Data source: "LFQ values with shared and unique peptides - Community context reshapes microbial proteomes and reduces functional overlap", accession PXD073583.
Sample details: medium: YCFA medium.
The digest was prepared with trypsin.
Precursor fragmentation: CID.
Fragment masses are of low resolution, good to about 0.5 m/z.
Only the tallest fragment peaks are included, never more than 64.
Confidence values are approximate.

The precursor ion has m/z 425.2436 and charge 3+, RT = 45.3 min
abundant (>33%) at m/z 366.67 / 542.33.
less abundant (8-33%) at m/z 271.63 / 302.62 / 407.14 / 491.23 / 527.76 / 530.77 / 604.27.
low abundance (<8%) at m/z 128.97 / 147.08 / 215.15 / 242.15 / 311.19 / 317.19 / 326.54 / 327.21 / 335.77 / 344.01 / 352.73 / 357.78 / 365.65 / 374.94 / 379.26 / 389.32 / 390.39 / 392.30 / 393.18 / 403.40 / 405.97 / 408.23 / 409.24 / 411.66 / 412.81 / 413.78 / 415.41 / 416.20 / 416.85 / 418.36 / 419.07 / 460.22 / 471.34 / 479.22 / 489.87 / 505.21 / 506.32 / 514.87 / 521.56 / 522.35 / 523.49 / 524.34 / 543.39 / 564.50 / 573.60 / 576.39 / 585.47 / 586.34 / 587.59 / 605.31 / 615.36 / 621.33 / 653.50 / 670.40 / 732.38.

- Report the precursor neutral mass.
  1272.709 Da, where the mass equals 3 times (m/z − 1.00728).

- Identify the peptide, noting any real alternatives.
  ITEFLQPQAVK
Chance of being right: 0.99

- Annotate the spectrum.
  542.33 (y(5)), 366.67 (b(6)++), 604.27 (b(5)), 271.63 (y(5)++), 530.77 (y(9)++), 491.23 (b(4)), 302.62 (b(5)++), 586.34 (b(5)-H2O), 732.38 (b(6)), 335.77 (y(6)++), 543.39 (y(5) isotope), 670.40 (y(6)), 605.31 (b(5) isotope), 215.15 (b(2)), 479.22 (b(8)++), 392.30 (y(7)++), 147.08 (y(1))

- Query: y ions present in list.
  y1, y5, y6, y7 and y9.